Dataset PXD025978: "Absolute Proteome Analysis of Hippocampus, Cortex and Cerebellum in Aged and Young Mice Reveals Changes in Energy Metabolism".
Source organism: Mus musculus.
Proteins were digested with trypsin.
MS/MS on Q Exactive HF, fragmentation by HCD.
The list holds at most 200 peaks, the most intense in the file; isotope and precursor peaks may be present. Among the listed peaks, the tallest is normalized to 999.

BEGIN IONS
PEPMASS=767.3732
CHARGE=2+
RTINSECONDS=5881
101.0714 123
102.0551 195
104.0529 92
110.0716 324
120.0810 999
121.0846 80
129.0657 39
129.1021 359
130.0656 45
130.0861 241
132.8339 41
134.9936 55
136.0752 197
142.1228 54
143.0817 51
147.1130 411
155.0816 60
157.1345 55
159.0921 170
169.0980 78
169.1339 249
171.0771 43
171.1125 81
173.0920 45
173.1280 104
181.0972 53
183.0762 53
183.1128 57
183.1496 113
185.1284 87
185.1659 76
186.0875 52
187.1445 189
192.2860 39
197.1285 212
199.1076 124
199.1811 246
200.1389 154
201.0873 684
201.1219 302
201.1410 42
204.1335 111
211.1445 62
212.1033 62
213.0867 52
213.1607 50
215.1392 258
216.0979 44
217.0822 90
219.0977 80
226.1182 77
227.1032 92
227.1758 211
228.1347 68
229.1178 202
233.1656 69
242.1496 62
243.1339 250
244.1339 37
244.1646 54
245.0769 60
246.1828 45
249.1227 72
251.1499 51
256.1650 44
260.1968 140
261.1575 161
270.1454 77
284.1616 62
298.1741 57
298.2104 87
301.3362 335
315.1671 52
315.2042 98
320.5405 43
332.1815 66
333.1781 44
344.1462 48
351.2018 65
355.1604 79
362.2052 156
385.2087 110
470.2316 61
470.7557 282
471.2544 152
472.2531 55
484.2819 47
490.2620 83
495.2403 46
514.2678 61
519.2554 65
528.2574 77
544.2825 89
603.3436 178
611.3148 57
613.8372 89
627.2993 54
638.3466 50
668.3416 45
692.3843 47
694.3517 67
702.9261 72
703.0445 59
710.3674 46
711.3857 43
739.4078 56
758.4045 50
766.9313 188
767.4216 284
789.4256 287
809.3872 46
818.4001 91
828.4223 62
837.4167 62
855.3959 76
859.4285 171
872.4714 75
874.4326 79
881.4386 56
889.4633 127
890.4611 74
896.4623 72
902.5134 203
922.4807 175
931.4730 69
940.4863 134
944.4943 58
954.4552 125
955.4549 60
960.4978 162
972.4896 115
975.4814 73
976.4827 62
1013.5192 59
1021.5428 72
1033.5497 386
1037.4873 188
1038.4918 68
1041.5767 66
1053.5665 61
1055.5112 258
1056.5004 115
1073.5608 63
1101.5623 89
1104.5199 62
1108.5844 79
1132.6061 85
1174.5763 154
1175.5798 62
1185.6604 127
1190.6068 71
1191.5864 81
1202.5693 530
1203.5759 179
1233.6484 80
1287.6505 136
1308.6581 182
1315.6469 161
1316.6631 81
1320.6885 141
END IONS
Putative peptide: DLDPEREVTFLEA (99%)
Modified residues: none
Theoretical neutral mass: 1532.7359 Da
Mass error: -2.6 ppm
Species: Mus musculus
Stretches of unproven order: D1-L2, P4-E7, E12-A13
Assigned peaks: 120.08: F immonium; 201.09: y2-H2O; 1202.57: b10; 201.12: a2; 1055.51: b9; 229.12: b2; 102.06: E immonium; 1037.49: b9-H2O; 1203.58: b10 M+1; 1315.65: b11; 362.21: int. TFL; 1174.58: a10; 1287.65: a11; 954.46: b8; 121.08: F immonium M+1; 219.10: y2; 355.16: b6-NH3^2+; 528.26: b9^2+; 855.40: b7; 1190.61: y10; 1038.49: b9-H2O M+1; 332.18: y3; 519.26: b9-H2O^2+; 1175.58: a10 M+1; 955.45: b8 M+1; 611.31: int. PEREV; 344.15: b3